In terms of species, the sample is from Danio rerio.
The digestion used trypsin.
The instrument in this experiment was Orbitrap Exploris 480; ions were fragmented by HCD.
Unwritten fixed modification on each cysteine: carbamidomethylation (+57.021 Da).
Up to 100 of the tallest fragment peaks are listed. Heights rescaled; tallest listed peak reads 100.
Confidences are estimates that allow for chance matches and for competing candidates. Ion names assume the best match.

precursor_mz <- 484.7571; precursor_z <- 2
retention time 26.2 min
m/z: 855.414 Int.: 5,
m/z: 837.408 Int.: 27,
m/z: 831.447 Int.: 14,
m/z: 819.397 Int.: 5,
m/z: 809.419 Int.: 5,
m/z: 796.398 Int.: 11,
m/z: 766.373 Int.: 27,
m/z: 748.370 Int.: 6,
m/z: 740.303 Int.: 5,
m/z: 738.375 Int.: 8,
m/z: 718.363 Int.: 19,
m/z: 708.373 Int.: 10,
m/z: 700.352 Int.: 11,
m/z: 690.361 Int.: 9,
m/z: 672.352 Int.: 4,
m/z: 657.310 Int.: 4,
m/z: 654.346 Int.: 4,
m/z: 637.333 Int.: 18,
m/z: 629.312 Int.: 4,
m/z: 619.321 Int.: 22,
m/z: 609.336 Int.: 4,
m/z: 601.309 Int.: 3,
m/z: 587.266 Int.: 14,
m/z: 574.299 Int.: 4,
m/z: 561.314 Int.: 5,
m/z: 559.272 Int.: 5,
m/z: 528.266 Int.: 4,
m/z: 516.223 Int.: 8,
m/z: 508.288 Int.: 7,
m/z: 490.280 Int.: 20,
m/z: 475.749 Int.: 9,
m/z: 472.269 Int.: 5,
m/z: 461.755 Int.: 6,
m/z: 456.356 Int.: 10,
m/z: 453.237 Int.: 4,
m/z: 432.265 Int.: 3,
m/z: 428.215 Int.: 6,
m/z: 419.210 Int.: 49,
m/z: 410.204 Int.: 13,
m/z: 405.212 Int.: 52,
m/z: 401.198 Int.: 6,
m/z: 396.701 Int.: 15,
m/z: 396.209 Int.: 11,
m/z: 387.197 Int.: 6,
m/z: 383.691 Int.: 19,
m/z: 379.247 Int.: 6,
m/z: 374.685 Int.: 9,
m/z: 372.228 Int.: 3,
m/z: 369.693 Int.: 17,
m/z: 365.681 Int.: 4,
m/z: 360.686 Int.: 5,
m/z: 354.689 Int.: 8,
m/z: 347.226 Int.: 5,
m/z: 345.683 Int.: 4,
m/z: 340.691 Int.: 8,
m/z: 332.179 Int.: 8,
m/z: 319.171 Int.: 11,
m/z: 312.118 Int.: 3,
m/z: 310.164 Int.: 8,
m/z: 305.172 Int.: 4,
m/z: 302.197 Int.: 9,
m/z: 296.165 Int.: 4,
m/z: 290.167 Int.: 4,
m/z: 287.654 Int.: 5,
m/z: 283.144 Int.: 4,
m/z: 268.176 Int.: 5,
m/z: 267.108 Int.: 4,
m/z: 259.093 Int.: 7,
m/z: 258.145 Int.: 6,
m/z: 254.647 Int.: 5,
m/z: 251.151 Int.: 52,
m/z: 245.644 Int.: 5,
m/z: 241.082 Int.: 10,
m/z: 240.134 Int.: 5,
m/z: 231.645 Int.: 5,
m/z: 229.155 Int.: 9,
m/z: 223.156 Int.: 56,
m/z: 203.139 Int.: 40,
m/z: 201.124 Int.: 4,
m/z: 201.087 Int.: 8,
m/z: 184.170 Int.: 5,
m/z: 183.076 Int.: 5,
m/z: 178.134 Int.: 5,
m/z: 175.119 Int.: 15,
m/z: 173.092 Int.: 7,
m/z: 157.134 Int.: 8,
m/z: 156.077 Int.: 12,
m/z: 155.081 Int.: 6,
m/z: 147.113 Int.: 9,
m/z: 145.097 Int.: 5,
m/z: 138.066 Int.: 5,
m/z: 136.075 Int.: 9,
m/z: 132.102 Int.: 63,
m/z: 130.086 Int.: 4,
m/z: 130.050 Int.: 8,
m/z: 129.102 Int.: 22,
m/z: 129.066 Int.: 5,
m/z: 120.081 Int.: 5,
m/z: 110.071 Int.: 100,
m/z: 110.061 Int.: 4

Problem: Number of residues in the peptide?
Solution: A total of 8 residues.

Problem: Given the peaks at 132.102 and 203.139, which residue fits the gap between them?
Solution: Gap: 71.037 | Match: alanine (A) | Residue mass: 71.037

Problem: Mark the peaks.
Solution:
110.071 → H immonium
132.102 → y(1)
223.156 → a(2)
251.151 → b(2)
419.210 → b(7)++
203.139 → y(2)
766.373 → b(6)
837.408 → b(7)
619.321 → b(5)-H2O
490.280 → b(4)-H2O
718.363 → y(6)
383.691 → b(6)++
637.333 → b(5)
831.447 → y(7)
410.204 → b(7)-H2O++
700.352 → y(6)-H2O
319.171 → b(5)++
241.082 → int. EE-H2O
475.749 → precursor-H2O++
374.685 → b(6)-H2O++
201.087 → int. EA
310.164 → b(5)-H2O++
738.375 → a(6)
332.179 → y(3)
259.093 → int. EE
173.092 → int. EA-CO
508.288 → b(4)
379.247 → b(3)
748.370 → b(6)-H2O
258.145 → int. KE
809.419 → a(7)
183.076 → int. EA-H2O
245.644 → b(4)-H2O++
254.647 → b(4)++
819.397 → b(7)-H2O
240.134 → int. KE-H2O
609.336 → a(5)

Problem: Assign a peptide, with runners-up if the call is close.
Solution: HIKEEEAL, probability 0.99

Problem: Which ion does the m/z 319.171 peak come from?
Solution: m/z 319.171 is due to b(5)++, that is, the first 5 residues (HIKEE), charge 2+.